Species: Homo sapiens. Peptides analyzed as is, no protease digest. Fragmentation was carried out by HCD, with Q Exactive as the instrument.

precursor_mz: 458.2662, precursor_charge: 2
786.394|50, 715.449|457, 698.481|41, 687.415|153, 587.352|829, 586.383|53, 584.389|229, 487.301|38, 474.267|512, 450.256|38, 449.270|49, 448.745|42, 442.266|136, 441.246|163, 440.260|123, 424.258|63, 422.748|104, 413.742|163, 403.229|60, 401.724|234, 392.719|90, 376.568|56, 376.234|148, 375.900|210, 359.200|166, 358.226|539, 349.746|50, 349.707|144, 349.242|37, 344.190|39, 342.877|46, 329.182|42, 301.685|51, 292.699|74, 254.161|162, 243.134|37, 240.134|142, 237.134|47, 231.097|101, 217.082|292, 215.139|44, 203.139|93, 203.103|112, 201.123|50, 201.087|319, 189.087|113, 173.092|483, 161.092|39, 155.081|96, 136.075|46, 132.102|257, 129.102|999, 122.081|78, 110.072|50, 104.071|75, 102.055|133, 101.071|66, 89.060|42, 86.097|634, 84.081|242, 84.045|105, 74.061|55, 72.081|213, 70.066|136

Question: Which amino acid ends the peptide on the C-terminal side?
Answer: It is leucine or isoleucine (L/I).

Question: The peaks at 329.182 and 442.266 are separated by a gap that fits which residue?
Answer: The gap is 113.084, which matches leucine or isoleucine (L/I), residue mass 113.084.

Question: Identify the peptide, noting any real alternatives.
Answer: AEKLARDL
Confidence: near certain, 98%
Could also be: none close

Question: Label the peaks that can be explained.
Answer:
y1 132.102
y3 403.229
y4 474.267
y5 587.352
y6 715.449
y6^2 358.226
y7^2 422.748
b2 201.087
b3 329.182
b4 442.266
b7^2 392.719
y7-18^2 413.742
b4-18 424.258
a2 173.092
imm E-18 84.045
imm K-17 84.081
imm L/I 86.097
imm E 102.055

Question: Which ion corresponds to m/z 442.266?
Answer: The annotation at m/z 442.266 is b4, which stands for the first 4 residues (AEKL), charge 1+.

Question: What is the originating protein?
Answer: Cell division control protein 42 homolog (CDC42, P60953), residues 142 to 149.